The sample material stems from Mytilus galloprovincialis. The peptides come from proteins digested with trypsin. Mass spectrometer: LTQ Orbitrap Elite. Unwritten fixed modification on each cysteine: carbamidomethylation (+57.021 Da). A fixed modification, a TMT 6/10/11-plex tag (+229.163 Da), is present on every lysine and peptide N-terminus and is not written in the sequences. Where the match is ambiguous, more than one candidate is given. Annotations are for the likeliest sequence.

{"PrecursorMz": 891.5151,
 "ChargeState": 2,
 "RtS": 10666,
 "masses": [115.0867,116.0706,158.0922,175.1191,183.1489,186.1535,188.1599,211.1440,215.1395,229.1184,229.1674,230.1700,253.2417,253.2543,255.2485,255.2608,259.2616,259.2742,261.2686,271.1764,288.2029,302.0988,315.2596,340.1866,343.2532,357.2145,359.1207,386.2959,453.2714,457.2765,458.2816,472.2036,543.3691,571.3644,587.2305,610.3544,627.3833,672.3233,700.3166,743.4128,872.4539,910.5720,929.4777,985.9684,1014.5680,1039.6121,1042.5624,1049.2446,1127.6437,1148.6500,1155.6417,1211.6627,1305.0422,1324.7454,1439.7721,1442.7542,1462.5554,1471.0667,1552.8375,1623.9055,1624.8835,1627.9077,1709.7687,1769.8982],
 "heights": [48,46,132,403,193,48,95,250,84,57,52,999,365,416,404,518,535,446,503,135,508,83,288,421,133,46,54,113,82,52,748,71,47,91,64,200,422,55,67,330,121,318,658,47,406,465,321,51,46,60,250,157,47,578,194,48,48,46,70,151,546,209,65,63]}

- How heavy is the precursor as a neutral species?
  From (m/z − 1.00728) × 2 we get 1781.016 Da.

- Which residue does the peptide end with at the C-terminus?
  Residue: arginine (R).

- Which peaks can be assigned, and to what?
  230.1700 intact tag, 458.2816 b2, 929.4777 b7, 1324.7454 y12, 288.2029 y2, 1039.6121 y9, 627.3833 y5, 340.1866 internal-PLE, 1014.5680 a8, 175.1191 y1, 743.4128 b5, 1042.5624 b8, 910.5720 y8, 315.2596 a1, 211.1440 internal-IP, 1155.6417 b9, 610.3544 y5-NH3, 1439.7721 y13, 183.1489 internal-IP-CO, 1211.6627 y11, 271.1764 y2-NH3, 343.2532 b1, 158.0922 y1-NH3, 872.4539 b6, 571.3644 b3, 302.0988 internal-GDE, 453.2714 internal-IPLE, 229.1184 internal-DL, 359.1207 internal-GDEG, 543.3691 a3, 1127.6437 a9

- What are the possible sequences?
  IDLGDEGLIPLEIR
ID confidence: confident